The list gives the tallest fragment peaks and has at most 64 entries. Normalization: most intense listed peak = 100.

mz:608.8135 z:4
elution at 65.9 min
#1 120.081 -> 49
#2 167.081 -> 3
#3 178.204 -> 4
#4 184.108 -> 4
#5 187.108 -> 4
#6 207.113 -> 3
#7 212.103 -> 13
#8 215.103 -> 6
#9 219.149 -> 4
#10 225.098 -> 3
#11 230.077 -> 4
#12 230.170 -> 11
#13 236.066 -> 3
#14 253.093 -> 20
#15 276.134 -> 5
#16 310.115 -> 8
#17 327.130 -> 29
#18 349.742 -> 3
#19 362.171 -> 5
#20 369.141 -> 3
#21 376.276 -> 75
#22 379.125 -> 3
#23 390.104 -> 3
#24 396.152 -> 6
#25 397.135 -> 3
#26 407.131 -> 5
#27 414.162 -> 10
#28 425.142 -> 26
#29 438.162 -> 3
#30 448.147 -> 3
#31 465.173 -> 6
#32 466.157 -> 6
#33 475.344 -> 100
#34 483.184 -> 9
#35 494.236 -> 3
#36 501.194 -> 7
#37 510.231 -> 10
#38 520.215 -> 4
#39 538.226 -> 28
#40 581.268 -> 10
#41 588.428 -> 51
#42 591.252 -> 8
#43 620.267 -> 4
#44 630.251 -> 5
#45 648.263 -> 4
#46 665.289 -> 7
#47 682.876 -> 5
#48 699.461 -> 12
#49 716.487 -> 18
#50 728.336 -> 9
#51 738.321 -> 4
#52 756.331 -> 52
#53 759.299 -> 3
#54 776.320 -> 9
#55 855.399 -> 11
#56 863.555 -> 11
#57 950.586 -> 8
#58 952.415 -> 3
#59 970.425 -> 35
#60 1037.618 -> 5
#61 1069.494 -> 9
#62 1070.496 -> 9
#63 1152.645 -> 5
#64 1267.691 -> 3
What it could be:
1. DHGDLAFVDVPNDSSFQIVK[+229.1629], high, 99%
Formula: C106[13C]4H167N26[15N]O35; Calculated mass: 2431.2222 Da; Precursor mass error: +1.1 ppm; Share of listed intensity explained: 86%; Bond coverage: 16 of 19; Protein's organism: Mus musculus; Precursor neutral mass: 2431.225 Da; Residues the ladder does not order: D1-H2, A6-F7, P11-N12
Fragment matches: 120.08 imm F, 184.11 int(PN-28), 187.11 int(VD-28), 212.10 int(PN), 215.10 int(VD), 225.10 a2, 230.08 int(ND), 230.17 intact tag, 253.09 b2, 276.13 int(FQ), 310.12 b3, 327.13 int(PND), 362.17 int(FVD), 376.28 y1, 407.13 b4-18, 414.16 int(PNDS), 425.14 b4, 475.34 y2, 501.19 int(PNDSS), 510.23 a5, 520.22 b5-18, 538.23 b5, 588.43 y3, 591.25 b6-18, 648.26 int(PNDSSF), 699.46 y4-17, 716.49 y4, 728.34 a7, 738.32 b7-18, 756.33 b7, 855.40 b8, 863.56 y5, 950.59 y6, 952.42 b9-18, 970.43 b9, 1037.62 y7, 1069.49 b10, 1070.50 b10 isotope, 1152.65 y8

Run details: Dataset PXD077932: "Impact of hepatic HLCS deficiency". The analysed material came from Mus musculus. Experimental condition: run type: fraction series; material: liver; genotype: Hlcs floxed; time: 24 h fasted; tmt mix: eGFP-injected control and iCre-injected Hlcs liver knockout; fraction: 17. The enzyme used for digestion was trypsin. These are HCD spectra acquired on Orbitrap Fusion Lumos.